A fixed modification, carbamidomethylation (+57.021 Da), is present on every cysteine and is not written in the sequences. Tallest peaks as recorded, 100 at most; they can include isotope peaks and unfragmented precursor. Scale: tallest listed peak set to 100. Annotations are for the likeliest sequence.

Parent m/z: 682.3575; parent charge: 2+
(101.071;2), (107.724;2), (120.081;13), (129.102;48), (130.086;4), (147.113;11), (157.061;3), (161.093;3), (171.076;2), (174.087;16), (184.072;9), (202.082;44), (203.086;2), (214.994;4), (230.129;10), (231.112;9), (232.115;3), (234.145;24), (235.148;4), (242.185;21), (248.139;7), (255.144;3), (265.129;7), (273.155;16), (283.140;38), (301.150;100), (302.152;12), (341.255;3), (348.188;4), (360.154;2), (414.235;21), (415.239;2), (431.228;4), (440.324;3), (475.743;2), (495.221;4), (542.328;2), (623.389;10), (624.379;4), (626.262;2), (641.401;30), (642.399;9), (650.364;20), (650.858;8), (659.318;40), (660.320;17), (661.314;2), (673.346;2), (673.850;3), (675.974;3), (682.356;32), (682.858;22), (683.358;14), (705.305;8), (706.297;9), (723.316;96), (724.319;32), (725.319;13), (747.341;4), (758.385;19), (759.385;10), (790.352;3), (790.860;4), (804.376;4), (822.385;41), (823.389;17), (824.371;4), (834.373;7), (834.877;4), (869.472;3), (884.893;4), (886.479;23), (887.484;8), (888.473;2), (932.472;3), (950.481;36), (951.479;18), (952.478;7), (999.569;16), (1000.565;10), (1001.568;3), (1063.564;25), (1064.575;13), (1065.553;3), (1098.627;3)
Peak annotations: 129.102: y(1)-H2O, 130.086: y(1)-NH3, 147.113: y(1), 174.087: a(2), 184.072: b(2)-H2O, 202.082: b(2), 203.086: b(2) M+1, 234.145: y(2), 235.148: y(2) M+1, 242.185: internal IK, 273.155: a(3), 283.140: b(3)-H2O, 301.150: b(3), 302.152: b(3) M+1, 341.255: internal VIK, 348.188: y(3), 414.235: b(4), 415.239: b(4) M+1, 431.228: y(4)-CH4SO, 440.324: internal VIKV, 475.743: y(8)++, 495.221: y(4), 542.328: b(5), 623.389: b(6)-H2O, 626.262: y(5), 641.401: b(6), 642.399: b(6) M+1, 659.318: y(6)-CH4SO, 660.320: y(6)-CH4SO M+1, 673.346: precursor-H2O++, 673.850: precursor-NH3++, 682.356: precursor++, 682.858: precursor++ M+1, 683.358: precursor++ M+2, 705.305: y(6)-H2O, 706.297: y(6)-NH3, 723.316: y(6), 724.319: y(6) M+1, 725.319: y(6) M+2, 758.385: y(7)-CH4SO, 759.385: y(7)-CH4SO M+1, 804.376: y(7)-H2O, 822.385: y(7), 823.389: y(7) M+1, 886.479: y(8)-CH4SO, 887.484: y(8)-CH4SO M+1, 932.472: y(8)-H2O, 950.481: y(8), 951.479: y(8) M+1, 952.478: y(8) M+2, 999.569: y(9)-CH4SO, 1000.565: y(9)-CH4SO M+1, 1001.568: y(9)-CH4SO M+2, 1063.564: y(9), 1064.575: y(9) M+1, 1098.627: y(10)-CH4SO
Candidate peptides:
* NSVIKVPMM[Oxidation]NSK (prob. 95%)
* NSVIKVPM[Oxidation]MNSK (prob. 5%)
The doubt is over which residue is modified.
Modifications: oxidation on M9
Elemental formula: C57H102N16O18S2
Error: +0.4 ppm
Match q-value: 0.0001
Protein's organism: Homo sapiens
Order taken from the database: N1-S2

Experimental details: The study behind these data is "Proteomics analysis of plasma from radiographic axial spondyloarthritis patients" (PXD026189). The sample derives from Homo sapiens. Plasma proteomics of biologic-naive axial spondyloarthritis patients before and during treatment with the TNF inhibitor adalimumab, sampled at baseline, day 3-5, week 2 and week 14. Patients were classified as responders or non-responders by ASAS20 at week 14 to find markers of treatment effect and response. Sample conditions: material: depleted plasma; time: baseline; treatment: none (pre-treatment); clinical group: axial spondyloarthritis, non-responder. Proteolysis was carried out with trypsin. Acquisition instrument: Q Exactive HF.